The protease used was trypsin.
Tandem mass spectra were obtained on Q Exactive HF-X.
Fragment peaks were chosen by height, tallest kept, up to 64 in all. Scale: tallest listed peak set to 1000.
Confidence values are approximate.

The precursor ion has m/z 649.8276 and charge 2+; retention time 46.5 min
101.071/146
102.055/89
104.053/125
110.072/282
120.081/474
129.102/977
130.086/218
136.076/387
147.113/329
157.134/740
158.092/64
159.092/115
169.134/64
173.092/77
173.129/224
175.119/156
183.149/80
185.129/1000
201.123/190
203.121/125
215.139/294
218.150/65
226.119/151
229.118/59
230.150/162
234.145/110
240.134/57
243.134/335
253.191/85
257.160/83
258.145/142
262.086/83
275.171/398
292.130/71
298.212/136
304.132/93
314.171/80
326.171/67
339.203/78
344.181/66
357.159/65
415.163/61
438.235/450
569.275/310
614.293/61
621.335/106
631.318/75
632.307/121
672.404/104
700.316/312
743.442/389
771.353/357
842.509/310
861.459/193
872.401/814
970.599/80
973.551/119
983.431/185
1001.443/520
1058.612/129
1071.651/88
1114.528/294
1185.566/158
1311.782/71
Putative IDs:
#1 LALETAMMYGAK 99%
Modifications: none
Elemental formula: C57H95N13O17S2
Share of listed intensity explained: 68%
Bonds covered: 11 of 11
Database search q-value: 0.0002
Precursor neutral mass: 1297.641 Da
Order taken from the database: none
Interpreted peaks:
185.129 b2
129.102 y1-H2O
872.401 y8
157.134 a2
1001.443 y9
438.235 y4
275.171 y3
136.076 Imm-Y
771.353 y7
243.134 int LE
147.113 y1
700.316 y6
569.275 y5
215.139 int LE-CO
1114.528 y10
130.086 y1-NH3
201.123 y2-NH3
983.431 y9-H2O
1185.566 y11
258.145 y3-NH3
298.212 b3
104.053 Imm-M
304.132 int TAM
102.055 Imm-E
257.160 y3-H2O
314.171 int ALE
173.092 int TA
292.130 int YGA
326.171 int LET-H2O
344.181 int LET
218.150 y2